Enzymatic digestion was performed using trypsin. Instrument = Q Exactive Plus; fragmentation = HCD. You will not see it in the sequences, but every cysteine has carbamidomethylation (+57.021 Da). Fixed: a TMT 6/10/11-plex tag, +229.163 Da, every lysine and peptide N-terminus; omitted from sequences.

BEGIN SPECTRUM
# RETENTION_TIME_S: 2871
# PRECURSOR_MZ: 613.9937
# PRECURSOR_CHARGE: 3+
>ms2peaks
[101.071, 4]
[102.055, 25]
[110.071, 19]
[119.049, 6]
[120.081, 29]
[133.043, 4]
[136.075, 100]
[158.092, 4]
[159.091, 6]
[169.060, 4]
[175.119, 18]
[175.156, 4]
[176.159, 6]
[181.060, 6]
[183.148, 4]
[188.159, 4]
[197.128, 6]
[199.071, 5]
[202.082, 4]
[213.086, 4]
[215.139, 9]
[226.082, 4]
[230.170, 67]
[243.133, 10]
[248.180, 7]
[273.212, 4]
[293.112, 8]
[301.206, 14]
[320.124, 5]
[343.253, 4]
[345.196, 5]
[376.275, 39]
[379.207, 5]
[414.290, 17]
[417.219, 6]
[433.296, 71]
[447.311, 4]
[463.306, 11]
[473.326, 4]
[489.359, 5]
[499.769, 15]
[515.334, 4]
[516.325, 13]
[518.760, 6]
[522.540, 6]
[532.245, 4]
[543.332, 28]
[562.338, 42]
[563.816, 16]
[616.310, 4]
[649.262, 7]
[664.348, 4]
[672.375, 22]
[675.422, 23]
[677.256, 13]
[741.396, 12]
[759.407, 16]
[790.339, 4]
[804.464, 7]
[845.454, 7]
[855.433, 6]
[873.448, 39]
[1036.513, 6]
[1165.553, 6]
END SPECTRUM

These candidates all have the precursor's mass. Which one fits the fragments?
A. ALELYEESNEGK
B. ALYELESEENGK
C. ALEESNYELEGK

C - ALEESNYELEGK.

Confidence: secure, 99%
Labelled peaks:
m/z 136.075: imm(Y)
m/z 433.296: y2
m/z 230.170: intact tag
m/z 562.338: y3
m/z 873.448: b6
m/z 376.275: y1
m/z 543.332: b3
m/z 102.055: imm(E)
m/z 675.422: y4
m/z 672.375: b4
m/z 414.290: b2
m/z 759.407: b5
m/z 301.206: b1
m/z 741.396: b5-H2O
m/z 243.133: int LE
m/z 215.139: int LE-CO
m/z 293.112: int YE
m/z 845.454: a6
m/z 804.464: y5
m/z 855.433: b6-H2O
m/z 1165.553: b8
m/z 1036.513: b7
m/z 273.212: a1
m/z 202.082: int SN
m/z 515.334: a3